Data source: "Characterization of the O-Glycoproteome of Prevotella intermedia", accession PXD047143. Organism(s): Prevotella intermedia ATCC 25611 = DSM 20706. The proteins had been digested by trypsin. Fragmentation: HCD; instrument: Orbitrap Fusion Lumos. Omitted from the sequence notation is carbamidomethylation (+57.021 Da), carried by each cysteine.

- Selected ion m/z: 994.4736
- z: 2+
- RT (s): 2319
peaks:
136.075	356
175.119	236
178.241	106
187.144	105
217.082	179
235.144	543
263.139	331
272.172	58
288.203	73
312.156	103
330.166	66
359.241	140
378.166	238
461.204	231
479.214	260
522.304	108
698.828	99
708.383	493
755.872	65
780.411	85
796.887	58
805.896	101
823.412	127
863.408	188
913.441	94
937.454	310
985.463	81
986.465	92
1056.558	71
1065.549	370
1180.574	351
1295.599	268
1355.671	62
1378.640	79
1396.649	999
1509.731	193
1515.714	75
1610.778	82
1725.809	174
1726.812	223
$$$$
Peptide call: YVDTITDDKNDWYAIR (firm, 99%)
Mods: none
Calculated mass: 1986.9323 Da
Mass error: +0.2 ppm
Bond coverage: 14 of 15
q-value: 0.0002
Neutral mass: 1986.933 Da
Stretches of unproven order: Y1-V2
Fragment assignments: 136.08: imm Y; 175.12: y1; 217.08: DT internal; 235.14: a2; 263.14: b2; 288.20: y2; 312.16: DTI-H2O internal; 330.17: DTI internal; 359.24: y3; 378.17: b3; 461.20: b4-H2O; 479.21: b4; 522.30: y4; 698.83: y11++; 708.38: y5; 796.89: y13-H2O++; 805.90: y13++; 823.41: y6; 863.41: y14++; 937.45: y7; 985.46: parent-H2O++; 1065.55: y8; 1180.57: y9; 1295.60: y10; 1378.64: y11-H2O; 1396.65: y11; 1509.73: y12; 1610.78: y13; 1725.81: y14; 1726.81: y14 iso1